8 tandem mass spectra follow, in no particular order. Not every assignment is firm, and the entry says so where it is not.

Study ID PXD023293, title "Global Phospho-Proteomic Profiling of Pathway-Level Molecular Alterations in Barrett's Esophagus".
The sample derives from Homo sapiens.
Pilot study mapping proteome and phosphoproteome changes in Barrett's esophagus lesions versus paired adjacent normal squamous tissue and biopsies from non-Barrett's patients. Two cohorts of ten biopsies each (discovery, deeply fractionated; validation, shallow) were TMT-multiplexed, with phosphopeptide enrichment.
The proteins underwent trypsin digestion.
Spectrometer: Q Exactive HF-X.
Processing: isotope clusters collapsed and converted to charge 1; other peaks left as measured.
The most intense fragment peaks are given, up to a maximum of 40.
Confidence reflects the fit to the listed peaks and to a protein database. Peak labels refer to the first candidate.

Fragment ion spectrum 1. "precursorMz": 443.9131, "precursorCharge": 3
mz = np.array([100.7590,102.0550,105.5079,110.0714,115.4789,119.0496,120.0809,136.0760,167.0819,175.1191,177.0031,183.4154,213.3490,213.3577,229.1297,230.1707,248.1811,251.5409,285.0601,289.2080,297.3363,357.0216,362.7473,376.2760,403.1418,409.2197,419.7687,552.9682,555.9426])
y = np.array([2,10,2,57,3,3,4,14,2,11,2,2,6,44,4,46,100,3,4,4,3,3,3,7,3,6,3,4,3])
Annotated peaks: no ion series assigned
Likeliest peptide: unidentified

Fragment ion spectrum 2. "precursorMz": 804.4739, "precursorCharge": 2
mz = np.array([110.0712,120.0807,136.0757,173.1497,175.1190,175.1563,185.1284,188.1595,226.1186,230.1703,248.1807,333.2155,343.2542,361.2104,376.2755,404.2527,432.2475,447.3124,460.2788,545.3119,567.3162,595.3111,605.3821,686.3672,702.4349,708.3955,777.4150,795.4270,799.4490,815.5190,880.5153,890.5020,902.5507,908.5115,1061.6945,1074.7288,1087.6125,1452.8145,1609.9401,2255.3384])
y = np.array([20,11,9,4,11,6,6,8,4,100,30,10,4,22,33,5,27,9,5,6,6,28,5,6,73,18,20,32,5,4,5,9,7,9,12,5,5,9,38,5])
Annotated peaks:
ion	m/z
y1	376.2755
y5	902.5507
b7^2	567.3162
imm. Y	136.0757
cleaved tag	230.1703
Likeliest peptide: [TMT6plex]-AEYLK[Acetyl]EQVK[TMT6plex]
Probability correct: 40%
Not ruled out: [TMT6plex]-TRRSASQAGSK[TMT6plex] via the M+1 peak (10%)

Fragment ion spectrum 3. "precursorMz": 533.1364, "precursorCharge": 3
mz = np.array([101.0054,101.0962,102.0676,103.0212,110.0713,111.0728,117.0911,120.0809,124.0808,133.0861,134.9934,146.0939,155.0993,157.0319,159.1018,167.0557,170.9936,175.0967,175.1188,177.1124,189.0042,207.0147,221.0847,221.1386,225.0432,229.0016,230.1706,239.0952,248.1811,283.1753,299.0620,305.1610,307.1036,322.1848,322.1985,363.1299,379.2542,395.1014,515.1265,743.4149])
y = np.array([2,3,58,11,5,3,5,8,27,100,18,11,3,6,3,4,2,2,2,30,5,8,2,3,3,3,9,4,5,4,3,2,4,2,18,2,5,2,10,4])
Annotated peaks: no ion series assigned
Likeliest peptide: unassigned

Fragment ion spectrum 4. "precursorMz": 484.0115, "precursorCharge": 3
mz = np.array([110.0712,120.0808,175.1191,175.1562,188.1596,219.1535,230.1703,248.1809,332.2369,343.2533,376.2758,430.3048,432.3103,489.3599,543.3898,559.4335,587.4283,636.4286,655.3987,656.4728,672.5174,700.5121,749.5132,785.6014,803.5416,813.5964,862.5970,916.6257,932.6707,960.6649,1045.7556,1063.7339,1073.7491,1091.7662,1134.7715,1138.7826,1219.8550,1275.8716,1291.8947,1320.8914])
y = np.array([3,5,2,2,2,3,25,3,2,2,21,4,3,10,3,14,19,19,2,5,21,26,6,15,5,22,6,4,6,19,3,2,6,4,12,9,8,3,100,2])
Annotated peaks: no ion series assigned
Likeliest peptide: no confident match

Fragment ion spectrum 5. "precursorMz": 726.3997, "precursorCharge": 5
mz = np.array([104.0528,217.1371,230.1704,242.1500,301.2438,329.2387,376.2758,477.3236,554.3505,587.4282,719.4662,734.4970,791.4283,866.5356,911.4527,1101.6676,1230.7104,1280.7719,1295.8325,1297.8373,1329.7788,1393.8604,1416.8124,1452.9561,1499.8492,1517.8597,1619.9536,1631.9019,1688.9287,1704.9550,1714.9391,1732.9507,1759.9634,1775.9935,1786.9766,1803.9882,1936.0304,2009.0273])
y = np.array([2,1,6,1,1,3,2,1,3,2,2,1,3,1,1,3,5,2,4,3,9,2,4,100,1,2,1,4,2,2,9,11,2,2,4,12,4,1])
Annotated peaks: no ion series assigned
Likeliest peptide: unidentified

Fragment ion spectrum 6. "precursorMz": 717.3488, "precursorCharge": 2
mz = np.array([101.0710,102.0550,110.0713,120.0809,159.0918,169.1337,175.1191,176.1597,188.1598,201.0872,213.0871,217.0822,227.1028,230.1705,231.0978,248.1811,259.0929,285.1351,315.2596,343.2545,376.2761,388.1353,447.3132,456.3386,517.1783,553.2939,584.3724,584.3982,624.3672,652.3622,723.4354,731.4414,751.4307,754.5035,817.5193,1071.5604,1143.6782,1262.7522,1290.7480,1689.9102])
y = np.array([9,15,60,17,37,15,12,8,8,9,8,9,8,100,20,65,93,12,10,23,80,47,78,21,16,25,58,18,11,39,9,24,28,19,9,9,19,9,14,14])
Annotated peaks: no ion series assigned
Likeliest peptide: unidentified

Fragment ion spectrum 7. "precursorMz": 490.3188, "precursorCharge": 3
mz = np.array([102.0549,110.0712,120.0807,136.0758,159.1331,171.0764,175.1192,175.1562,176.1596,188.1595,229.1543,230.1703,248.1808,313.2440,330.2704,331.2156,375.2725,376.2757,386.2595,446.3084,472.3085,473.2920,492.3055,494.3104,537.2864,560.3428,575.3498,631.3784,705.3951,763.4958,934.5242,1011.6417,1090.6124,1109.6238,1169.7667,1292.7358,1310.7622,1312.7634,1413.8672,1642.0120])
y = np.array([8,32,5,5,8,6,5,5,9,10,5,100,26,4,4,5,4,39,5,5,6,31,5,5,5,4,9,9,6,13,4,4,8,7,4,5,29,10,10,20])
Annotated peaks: no ion series assigned
Likeliest peptide: unassigned

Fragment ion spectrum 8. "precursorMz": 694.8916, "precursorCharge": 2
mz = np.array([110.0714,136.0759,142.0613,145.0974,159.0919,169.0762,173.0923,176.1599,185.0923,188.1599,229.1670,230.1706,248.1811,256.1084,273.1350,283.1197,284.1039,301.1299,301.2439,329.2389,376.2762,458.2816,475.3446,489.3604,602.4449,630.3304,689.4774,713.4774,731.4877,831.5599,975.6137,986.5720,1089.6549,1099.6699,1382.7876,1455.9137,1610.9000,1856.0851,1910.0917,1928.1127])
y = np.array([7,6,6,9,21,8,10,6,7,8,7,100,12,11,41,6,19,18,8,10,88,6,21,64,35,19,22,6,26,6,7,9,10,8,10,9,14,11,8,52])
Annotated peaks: no ion series assigned
Likeliest peptide: no peptide assigned